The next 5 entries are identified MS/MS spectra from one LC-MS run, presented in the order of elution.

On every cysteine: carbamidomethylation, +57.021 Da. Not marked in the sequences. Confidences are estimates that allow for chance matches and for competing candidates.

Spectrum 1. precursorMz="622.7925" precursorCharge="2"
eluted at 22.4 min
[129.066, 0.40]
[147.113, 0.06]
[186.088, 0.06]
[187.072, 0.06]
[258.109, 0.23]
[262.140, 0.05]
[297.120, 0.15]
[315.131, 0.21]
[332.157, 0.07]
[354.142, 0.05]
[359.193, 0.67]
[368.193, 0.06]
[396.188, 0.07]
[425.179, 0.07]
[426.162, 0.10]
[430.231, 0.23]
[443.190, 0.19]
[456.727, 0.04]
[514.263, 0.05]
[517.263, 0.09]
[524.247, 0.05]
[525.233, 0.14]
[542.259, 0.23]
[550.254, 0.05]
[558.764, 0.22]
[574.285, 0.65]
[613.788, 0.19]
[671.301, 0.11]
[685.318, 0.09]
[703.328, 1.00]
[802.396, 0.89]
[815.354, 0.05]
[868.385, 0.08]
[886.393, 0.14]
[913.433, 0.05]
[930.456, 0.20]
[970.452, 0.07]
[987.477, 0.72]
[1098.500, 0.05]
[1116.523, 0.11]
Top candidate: GAEGQVEGSAPDK
ID confidence: 0.99
Could also be: none
Matched intensity: 97%
Backbone bonds with an ion: 11 of 12
Marked peaks: 129.066 [b2]; 147.113 [y1]; 186.088 [internal-GQ]; 187.072 [internal-EG]; 258.109 [b3]; 262.140 [y2]; 297.120 [b4-H2O]; 315.131 [b4]; 359.193 [y3]; 425.179 [b5-H2O]; 426.162 [b5-NH3]; 430.231 [y4]; 443.190 [b5]; 456.727 [y9-H2O++]; 514.263 [a6]; 517.263 [y5]; 524.247 [b6-H2O]; 525.233 [b6-NH3]; 542.259 [b6]; 550.254 [y11-NH3++]; 558.764 [y11++]; 574.285 [y6]; 613.788 [precursor-H2O++]; 671.301 [b7]; 685.318 [y7-H2O]; 703.328 [y7]; 802.396 [y8]; 815.354 [b9]; 868.385 [b10-H2O]; 886.393 [b10]; 913.433 [y9-NH3]; 930.456 [y9]; 970.452 [y10-NH3]; 987.477 [y10]; 1098.500 [y11-H2O]; 1116.523 [y11]

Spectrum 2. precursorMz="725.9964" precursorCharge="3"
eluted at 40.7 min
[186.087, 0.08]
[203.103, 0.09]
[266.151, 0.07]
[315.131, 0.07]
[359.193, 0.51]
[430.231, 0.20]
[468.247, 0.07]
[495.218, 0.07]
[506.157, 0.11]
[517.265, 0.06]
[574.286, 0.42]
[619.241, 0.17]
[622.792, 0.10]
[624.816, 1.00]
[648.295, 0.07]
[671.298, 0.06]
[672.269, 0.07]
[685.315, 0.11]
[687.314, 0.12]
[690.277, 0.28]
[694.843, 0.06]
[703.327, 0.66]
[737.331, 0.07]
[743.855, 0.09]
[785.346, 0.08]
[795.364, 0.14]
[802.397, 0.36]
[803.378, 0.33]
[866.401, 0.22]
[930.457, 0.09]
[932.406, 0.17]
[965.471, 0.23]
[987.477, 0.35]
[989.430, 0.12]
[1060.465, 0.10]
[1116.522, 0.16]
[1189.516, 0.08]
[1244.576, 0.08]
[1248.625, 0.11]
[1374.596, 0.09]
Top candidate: GDM(ox)GELALEGAEGQVEGSAPDK
ID confidence: 0.99
Could also be: none
Matched intensity: 65%
Backbone bonds with an ion: 15 of 21
Marked peaks: 186.087 [internal-GQ]; 315.131 [internal-EGQ]; 359.193 [y3]; 430.231 [y4]; 506.157 [b5]; 517.265 [y5]; 574.286 [y6]; 619.241 [b6]; 622.792 [y13++]; 672.269 [b7-H2O]; 685.315 [y7-H2O]; 687.314 [y14++]; 690.277 [b7]; 703.327 [y7]; 743.855 [y15++]; 785.346 [b8-H2O]; 802.397 [y8]; 930.457 [y9]; 932.406 [b9]; 987.477 [y10]; 989.430 [b10]; 1060.465 [b11]; 1116.522 [y11]; 1189.516 [b12]; 1244.576 [y13]; 1374.596 [b14]

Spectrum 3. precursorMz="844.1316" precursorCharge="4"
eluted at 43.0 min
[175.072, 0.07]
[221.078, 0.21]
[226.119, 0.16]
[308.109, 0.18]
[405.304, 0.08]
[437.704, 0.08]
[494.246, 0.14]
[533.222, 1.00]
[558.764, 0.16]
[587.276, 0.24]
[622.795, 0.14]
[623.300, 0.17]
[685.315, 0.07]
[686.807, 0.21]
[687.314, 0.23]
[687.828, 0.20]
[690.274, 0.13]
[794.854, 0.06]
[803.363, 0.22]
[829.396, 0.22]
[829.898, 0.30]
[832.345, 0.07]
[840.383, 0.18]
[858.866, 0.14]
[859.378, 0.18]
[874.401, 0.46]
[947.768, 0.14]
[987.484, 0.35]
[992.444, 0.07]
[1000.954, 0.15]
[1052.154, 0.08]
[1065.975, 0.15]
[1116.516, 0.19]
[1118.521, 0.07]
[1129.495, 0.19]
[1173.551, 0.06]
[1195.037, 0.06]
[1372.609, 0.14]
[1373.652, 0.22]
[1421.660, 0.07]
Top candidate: LAGDM(ox)GELALEGAEGQVEGSAPDKEAGNQPQSSD
ID confidence: 0.90
Could also be: none
Matched intensity: 58%
Backbone bonds with an ion: 13 of 33
Marked peaks: 175.072 [internal-SS]; 221.078 [y2]; 226.119 [internal-QP]; 308.109 [y3]; 533.222 [y5]; 686.807 [y13++]; 687.314 [y13++ isotope]; 690.274 [b7]; 803.363 [b8]; 832.345 [y8]; 858.866 [y17++]; 874.401 [b9]; 987.484 [b10]; 992.444 [y20-NH3++]; 1000.954 [y20++]; 1116.516 [b11]; 1129.495 [y23++]; 1173.551 [b12]; 1372.609 [y13]

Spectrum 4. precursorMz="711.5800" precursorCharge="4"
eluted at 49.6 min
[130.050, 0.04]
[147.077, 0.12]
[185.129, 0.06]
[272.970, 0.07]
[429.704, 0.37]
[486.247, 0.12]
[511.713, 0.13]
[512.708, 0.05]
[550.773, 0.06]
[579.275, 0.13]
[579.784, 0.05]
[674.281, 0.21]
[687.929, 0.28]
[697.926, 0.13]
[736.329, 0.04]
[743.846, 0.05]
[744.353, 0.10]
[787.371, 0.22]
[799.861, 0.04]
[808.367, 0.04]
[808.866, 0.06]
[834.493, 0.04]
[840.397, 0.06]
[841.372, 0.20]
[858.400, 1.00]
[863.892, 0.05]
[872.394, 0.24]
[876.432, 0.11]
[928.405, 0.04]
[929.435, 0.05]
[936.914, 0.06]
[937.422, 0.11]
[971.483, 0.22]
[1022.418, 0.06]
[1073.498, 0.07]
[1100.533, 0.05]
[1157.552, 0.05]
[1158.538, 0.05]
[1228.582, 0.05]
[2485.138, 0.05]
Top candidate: LAGDMGELALEGAEGQVEGSAPDKEAGNQ
ID confidence: 0.90
Could also be: none
Matched intensity: 70%
Backbone bonds with an ion: 13 of 28
Marked peaks: 130.050 [y1-NH3]; 147.077 [y1]; 185.129 [b2]; 429.704 [y8++]; 674.281 [b7]; 743.846 [y15++]; 787.371 [b8]; 799.861 [y16-NH3++]; 808.367 [y16++]; 808.866 [y16++ isotope]; 840.397 [b9-H2O]; 841.372 [y8-NH3]; 858.400 [b9]; 863.892 [y18-NH3++]; 872.394 [y18++]; 928.405 [y19-NH3++]; 929.435 [y9]; 936.914 [y19++]; 937.422 [y19++ isotope]; 971.483 [b10]; 1073.498 [y11]; 1100.533 [b11]; 1157.552 [b12]; 1228.582 [b13]

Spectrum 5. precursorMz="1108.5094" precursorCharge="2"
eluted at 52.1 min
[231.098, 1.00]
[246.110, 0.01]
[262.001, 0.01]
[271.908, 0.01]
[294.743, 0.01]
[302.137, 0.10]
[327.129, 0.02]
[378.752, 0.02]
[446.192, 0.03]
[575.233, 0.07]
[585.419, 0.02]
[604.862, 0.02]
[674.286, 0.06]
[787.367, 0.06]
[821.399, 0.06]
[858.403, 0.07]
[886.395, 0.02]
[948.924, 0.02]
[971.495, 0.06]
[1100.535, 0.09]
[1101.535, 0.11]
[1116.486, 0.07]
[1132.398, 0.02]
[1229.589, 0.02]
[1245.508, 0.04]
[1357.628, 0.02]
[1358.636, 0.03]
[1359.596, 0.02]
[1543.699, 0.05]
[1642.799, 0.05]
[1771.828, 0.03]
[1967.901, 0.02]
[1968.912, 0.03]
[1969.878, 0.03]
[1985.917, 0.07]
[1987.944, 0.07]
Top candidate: LAGDMGELALEGAEGQVEGSAPD
ID confidence: 0.90
Could also be: none
Matched intensity: 77%
Backbone bonds with an ion: 10 of 22
Marked peaks: 231.098 [y2]; 302.137 [y3]; 446.192 [y5]; 575.233 [y6]; 674.286 [b7]; 787.367 [b8]; 858.403 [b9]; 971.495 [b10]; 1100.535 [b11]; 1101.535 [b11 isotope]; 1116.486 [y12]; 1357.628 [b14]; 1358.636 [b14 isotope]; 1967.901 [b21-H2O]; 1968.912 [b21-NH3]; 1985.917 [b21]

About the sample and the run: Organism(s): Homo sapiens. Peptide fragmentation: HCD.